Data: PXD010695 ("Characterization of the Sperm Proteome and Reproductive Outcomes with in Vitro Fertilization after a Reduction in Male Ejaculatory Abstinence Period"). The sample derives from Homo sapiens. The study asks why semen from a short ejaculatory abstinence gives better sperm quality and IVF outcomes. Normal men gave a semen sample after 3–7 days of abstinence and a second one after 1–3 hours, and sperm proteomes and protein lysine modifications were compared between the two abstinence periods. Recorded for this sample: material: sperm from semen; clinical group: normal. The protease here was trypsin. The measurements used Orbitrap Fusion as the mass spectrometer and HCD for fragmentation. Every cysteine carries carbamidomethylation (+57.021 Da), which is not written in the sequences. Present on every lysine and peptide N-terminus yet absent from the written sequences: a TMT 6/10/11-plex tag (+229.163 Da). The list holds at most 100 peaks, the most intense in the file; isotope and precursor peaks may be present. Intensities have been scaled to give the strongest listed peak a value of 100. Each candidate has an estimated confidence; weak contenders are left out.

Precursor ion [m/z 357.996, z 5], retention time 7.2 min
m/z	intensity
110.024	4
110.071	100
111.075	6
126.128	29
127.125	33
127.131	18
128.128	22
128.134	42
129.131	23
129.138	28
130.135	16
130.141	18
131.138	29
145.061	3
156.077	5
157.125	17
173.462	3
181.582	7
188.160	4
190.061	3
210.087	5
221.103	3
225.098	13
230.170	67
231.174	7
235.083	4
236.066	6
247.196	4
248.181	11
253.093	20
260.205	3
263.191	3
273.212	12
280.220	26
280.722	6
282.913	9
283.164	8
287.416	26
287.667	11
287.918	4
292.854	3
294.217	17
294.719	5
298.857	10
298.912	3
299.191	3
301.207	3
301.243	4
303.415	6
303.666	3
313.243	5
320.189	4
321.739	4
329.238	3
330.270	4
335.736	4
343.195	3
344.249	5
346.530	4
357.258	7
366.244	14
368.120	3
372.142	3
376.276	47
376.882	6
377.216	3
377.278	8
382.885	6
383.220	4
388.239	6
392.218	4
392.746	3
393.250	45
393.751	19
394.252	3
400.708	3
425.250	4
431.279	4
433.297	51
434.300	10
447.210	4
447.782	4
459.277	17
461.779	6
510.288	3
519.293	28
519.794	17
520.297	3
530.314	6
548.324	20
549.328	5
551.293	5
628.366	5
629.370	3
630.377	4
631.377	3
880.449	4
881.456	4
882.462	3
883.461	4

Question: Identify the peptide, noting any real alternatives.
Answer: KM(ox)DHDHDGK
Estimated probability: 0.99

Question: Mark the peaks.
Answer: 110.07 (imm. H), 111.08 (imm. H 13C), 126.13 (reporter ion), 127.13 (reporter ion), 127.13 (reporter ion), 128.13 (reporter ion), 128.13 (reporter ion), 129.13 (reporter ion), 129.14 (reporter ion), 130.14 (reporter ion), 130.14 (reporter ion), 131.14 (reporter ion), 230.17 (tag ion), 231.17 (tag ion 13C), 294.22 (b1++), 294.72 (b1++ 13C), 343.20 (y4++), 368.12 (DHD internal), 376.28 (y1+), 377.28 (y1+ 13C), 400.71 (y5++), 425.25 (b3++), 433.30 (y2+), 434.30 (y2+ 13C), 530.31 (y3-H2O+), 548.32 (y3+), 549.33 (y3+ 13C), 551.29 (b5++)

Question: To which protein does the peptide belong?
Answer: Calaxin (CLXN, Q9HAE3), residues 156 to 164.

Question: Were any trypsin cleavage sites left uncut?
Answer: 1, C-terminal to K1.